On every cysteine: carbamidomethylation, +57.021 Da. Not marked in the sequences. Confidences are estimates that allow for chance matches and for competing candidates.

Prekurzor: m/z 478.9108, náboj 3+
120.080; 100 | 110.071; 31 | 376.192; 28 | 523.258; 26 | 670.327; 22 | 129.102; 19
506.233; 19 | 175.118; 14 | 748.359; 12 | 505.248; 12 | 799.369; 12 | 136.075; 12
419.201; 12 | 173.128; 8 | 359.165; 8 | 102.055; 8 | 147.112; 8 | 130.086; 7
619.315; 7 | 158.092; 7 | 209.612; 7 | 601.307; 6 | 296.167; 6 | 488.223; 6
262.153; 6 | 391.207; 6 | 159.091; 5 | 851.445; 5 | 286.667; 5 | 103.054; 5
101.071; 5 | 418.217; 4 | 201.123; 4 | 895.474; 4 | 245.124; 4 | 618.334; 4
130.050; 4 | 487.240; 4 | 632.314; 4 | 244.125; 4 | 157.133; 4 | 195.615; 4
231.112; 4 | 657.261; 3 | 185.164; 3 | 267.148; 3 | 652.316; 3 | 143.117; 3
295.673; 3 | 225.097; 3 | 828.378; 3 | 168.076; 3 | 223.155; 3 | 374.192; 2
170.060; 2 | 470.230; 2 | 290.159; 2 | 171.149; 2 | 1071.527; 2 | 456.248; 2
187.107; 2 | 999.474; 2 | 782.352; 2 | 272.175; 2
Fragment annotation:
m/z 175.118: y1 +R
m/z 262.153: y2 +S
m/z 376.192: y3 +N
m/z 670.327: y5 +FF
m/z 799.369: y6 +E
m/z 523.258: b5
m/z 245.124: y2-NH3
m/z 359.165: y3-NH3
m/z 652.316: y5-H2O
m/z 168.076: b2-H2O
m/z 505.248: b5-H2O
m/z 506.233: b5-NH3
m/z 618.334: b6-H2O
m/z 619.315: b6-NH3
m/z 748.359: b7-NH3
m/z 374.192: b7-H2O++
m/z 101.071: a1
m/z 158.092: a2
m/z 102.055: imm. E
m/z 110.071: imm. H
m/z 120.080: imm. F
Top candidate: QGVHTLEFFNSR
Estimated probability: 0.99
Modified residues: none
Calculated mass: 1433.7052 Da
Intensity explained: 62%
Cleavages seen: 6 of 11
Source protein: non-specific serine/threonine protein kinase (DASC09_020170, A0AAV5QIR7)
Position in protein: 616-627
Neutral mass: 1433.711 Da
Residues whose order the peaks leave open: Q1-T5

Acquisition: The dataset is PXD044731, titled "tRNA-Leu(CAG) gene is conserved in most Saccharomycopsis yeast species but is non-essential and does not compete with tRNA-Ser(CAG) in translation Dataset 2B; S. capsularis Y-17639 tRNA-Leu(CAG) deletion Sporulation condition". Sample organism: Saccharomycopsis capsularis. Sample details: strain: NRRL Y-17639; genotype: tRNA-Leu(CAG) deletion; material: cells; treatment: sporulation condition; medium: YM agar; time: 24 days at 25 °C. The protease here was trypsin. Analysis was carried out on Q Exactive. The software merged each recognised isotope cluster into one peak at charge 1.